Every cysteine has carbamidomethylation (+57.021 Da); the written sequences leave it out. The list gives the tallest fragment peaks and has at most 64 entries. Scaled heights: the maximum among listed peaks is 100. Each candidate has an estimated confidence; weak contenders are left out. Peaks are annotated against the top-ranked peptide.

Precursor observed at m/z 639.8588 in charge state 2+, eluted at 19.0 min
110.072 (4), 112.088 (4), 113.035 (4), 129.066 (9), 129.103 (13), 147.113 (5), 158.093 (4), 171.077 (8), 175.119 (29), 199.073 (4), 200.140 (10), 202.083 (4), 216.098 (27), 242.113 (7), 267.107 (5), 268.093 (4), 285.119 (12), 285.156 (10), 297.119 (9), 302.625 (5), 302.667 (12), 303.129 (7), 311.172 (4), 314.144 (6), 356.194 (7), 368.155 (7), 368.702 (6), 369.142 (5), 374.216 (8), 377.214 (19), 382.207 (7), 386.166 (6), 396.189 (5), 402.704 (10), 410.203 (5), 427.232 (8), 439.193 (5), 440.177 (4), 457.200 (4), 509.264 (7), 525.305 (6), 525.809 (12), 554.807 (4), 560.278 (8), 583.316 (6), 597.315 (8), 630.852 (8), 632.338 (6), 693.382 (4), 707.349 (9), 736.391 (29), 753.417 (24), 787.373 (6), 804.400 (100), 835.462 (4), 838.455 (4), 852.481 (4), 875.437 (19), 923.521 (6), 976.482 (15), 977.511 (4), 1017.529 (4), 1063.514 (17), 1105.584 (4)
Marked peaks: 175.119 = y1, 753.417 = y6, 377.214 = y6++, 852.481 = y7, 923.521 = y8, 554.807 = y10++, 583.316 = y11++, 285.156 = b3, 356.194 = b4, 427.232 = b5, 158.093 = y1-NH3, 736.391 = y6-NH3, 368.702 = y6-NH3++, 835.462 = y7-NH3, 410.203 = b5-NH3, 509.264 = b6-NH3, 630.852 = p-H2O++, 314.144 = internal-GNAA, 112.088 = imm R-NH3
ID: LGNAAVPPRPMR
Conf.: near certain
Modifications: none
Formula: C55H95N19O14S
Monoisotopic mass: 1277.7027 Da
Error: +0.3 ppm
Share of listed intensity explained: 30%
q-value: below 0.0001
Protein: Gelsolin (EmuJ_000882300, A0A068Y9I0)
Observed mass: 1277.703 Da
Order not fixed by the main ion series: P7-M11
Apparently also in the isolation window: TNSTAPFGEQAR (2+), giving 216.098 = b2, 303.129 = b3, 374.216 = y3, 560.278 = y5, 707.349 = y6, 804.400 = y7, 875.437 = y8, 976.482 = y9, 1063.514 = y10

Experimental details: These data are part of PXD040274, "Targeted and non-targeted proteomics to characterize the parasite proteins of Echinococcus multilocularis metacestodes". The material is from Echinococcus multilocularis. Sample conditions: material: metacestode vesicle tissue; method: nanoLC C18, Q Exactive, data-dependent label-free. For digestion, trypsin was used. Fragmentation method: HCD.